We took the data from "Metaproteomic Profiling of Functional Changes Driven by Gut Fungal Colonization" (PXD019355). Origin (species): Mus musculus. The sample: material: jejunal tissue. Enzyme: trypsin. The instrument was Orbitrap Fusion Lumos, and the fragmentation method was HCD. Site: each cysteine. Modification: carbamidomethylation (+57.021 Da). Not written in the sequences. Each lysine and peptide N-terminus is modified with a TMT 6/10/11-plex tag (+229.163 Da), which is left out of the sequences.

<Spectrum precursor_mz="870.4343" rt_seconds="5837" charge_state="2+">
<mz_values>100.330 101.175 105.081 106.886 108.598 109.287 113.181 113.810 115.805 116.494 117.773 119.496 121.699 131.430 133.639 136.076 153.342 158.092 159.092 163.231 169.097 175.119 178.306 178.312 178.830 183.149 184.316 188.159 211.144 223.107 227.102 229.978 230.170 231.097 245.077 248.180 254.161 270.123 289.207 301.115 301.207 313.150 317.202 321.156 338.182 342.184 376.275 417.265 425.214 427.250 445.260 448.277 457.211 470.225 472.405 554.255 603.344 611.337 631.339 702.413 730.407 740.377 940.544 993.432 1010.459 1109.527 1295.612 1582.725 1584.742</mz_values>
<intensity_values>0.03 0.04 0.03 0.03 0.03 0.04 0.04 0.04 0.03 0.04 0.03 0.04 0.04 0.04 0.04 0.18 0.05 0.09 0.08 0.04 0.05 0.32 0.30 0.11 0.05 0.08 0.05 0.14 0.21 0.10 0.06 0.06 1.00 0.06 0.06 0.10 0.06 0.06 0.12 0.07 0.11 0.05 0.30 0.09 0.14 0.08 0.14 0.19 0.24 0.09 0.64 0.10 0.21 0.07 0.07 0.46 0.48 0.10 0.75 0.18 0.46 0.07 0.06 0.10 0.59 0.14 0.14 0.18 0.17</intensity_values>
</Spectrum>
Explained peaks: 175.119 is y1 | 338.182 is y2 | 425.214 is y3 | 554.255 is y4 | 457.211 is y7(2+) | 1010.459 is y8 | 1109.527 is y9 | 1295.612 is y10 | 317.202 is b1 | 445.260 is b2 | 631.339 is b3 | 730.407 is b4 | 940.544 is b6 | 158.092 is y1-17 | 321.156 is y2-17 | 993.432 is y8-17 | 427.250 is b2-18 | 289.207 is a1 | 417.265 is a2 | 603.344 is a3 | 702.413 is a4 | 183.149 is int. PL-28 | 211.144 is int. PL | 245.077 is int. DE | 342.184 is int. PLM | 136.076 is immonium Y | 159.092 is immonium W | 230.170 is tag ion
Suggested sequence: SQWVPLMDESYR [99%]
Share of listed intensity explained: 72%
Cleavages seen: 10 of 11
Species: Mus musculus
Observed mass: 1738.854 Da
Order not fixed by the main ion series: M7-D8